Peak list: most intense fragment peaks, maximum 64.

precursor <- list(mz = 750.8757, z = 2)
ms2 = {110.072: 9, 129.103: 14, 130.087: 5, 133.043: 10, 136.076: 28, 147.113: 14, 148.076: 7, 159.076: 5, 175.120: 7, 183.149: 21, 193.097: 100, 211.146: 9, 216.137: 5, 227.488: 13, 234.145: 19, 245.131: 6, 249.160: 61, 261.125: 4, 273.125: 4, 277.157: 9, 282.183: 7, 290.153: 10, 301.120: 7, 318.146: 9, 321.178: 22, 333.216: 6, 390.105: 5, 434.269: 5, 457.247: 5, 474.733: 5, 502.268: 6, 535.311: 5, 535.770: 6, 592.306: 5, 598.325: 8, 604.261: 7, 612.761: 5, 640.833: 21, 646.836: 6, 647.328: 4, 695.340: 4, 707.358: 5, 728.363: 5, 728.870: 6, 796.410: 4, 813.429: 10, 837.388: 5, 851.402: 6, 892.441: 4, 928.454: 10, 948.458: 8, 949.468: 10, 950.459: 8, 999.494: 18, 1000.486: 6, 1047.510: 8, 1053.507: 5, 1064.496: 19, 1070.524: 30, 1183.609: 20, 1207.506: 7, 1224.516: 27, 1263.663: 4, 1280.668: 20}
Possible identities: {"[Carbamidomethyl]-YPLAADTNHQVSK": "probable, 85%"}
PTMs: carbamidomethylation on the N-terminus
Chemical formula: C65H101N19O22
Precursor error: -0.0 ppm
Share of listed intensity explained: 56%
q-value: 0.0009
Residues whose order the peaks leave open: T7-N8, H9-Q10
Assignments:
* 193.097 = a1
* 1070.524 = y10
* 136.076 = immonium Y
* 640.833 = y12 2+
* 183.149 = internal PL-CO
* 1183.609 = y11
* 1280.668 = y12
* 234.145 = y2
* 999.494 = y9
* 147.113 = y1
* 129.103 = y1-H2O
* 813.429 = y7
* 928.454 = y8
* 290.153 = a2
* 110.072 = immonium H
* 318.146 = b2
* 211.146 = internal PL
* 598.325 = y5
* 282.183 = internal PLA
* 333.216 = y3
* 502.268 = b4
* 535.770 = y10 2+
* 592.306 = y11 2+
* 216.137 = y2-H2O
* 1053.507 = y10-NH3
* 130.087 = y1-NH3
* 796.410 = y7-NH3
* 695.340 = y6-NH3

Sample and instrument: Digested with trypsin. Instrument used: Q Exactive HF. Fragmentation used: HCD.